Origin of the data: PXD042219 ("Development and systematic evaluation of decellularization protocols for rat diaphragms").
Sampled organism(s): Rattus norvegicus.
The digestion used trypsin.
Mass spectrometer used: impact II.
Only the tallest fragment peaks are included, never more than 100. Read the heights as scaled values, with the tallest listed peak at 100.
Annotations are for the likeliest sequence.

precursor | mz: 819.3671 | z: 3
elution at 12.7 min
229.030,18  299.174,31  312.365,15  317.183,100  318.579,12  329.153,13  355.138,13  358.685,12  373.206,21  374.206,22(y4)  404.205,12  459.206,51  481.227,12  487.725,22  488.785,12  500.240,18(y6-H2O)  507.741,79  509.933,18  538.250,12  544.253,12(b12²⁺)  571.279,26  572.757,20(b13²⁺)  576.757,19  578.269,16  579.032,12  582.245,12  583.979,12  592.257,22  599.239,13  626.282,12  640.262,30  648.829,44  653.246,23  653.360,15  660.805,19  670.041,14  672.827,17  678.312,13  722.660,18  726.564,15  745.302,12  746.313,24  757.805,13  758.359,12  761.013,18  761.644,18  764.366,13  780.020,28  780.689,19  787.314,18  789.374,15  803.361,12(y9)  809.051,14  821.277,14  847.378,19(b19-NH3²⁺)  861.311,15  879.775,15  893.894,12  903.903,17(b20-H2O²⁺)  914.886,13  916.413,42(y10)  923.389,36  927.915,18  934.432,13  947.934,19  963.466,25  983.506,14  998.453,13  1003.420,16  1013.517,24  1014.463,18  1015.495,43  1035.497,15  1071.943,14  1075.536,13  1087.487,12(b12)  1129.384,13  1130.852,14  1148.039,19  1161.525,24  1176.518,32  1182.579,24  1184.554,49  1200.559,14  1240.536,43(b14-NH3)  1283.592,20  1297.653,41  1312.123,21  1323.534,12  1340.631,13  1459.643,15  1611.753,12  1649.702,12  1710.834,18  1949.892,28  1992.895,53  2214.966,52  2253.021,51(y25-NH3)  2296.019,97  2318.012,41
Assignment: GEPGPQGHAGAQGP(+15.99)P(+15.99)GP(+15.99)P(+15.99)GNNGSP(+15.99)GGK [unlikely]; else GEP(+15.99)GPQGHAGAQGPP(+15.99)GP(+15.99)P(+15.99)GNNGSP(+15.99)GGK [unlikely]
Localization is not certain.